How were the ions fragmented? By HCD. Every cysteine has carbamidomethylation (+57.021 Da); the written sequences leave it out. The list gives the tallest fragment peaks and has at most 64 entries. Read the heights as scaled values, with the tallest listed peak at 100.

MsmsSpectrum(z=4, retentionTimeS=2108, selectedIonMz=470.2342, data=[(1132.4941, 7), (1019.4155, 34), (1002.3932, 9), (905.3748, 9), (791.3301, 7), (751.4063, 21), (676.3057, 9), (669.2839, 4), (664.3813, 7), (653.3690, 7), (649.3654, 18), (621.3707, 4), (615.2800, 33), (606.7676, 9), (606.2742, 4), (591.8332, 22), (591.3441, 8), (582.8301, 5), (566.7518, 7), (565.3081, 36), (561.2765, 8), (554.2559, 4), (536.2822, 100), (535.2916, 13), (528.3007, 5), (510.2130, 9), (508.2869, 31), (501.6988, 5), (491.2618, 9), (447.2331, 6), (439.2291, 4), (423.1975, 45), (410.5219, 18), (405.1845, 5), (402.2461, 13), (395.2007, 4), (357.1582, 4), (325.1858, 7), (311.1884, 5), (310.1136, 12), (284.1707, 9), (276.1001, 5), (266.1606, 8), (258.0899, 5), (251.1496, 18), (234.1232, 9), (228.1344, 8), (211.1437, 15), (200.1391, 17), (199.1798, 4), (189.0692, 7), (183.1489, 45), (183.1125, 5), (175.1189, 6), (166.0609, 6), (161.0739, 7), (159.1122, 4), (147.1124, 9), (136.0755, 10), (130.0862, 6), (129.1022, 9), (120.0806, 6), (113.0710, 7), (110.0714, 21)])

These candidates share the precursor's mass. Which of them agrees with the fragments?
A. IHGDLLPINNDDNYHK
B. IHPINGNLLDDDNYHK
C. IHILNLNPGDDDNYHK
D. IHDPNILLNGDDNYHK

The answer is A, IHGDLLPINNDDNYHK. Count the b and y ions that match: 18 for A, 7 for B, 7 for C and 7 for D.

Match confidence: 0.99
Matched peaks:
| m/z | ion |
|---|---|
| 147.11 | y1 |
| 284.17 | y2 |
| 447.23 | y3 |
| 561.28 | y4 |
| 676.31 | y5 |
| 791.33 | y6 |
| 905.37 | y7 |
| 1019.42 | y8 |
| 510.21 | y8²⁺ |
| 1132.49 | y9 |
| 566.75 | y9²⁺ |
| 615.28 | y10²⁺ |
| 410.52 | y10³⁺ |
| 251.15 | b2 |
| 423.20 | b4 |
| 536.28 | b5 |
| 649.37 | b6 |
| 325.19 | b6²⁺ |
| 129.10 | y1-H2O |
| 130.09 | y1-NH3 |
| 266.16 | y2-H2O |
| 1002.39 | y8-NH3 |
| 501.70 | y8-NH3²⁺ |
| 606.27 | y10-H2O²⁺ |
| 606.77 | y10-NH3²⁺ |
| 405.18 | b4-H2O |
| 535.29 | b10-H2O²⁺ |
| 395.20 | a4 |
| 508.29 | a5 |
| 621.37 | a6 |
| 183.15 | int LP-CO |
| 200.14 | int IN-CO |
| 211.14 | int LP |
| 228.13 | int IN |
| 310.11 | int HGD |
| 439.23 | int PINN |
| 554.26 | int PINND |
| 669.28 | int PINNDD |
| 110.07 | H immonium |
| 136.08 | Y immonium |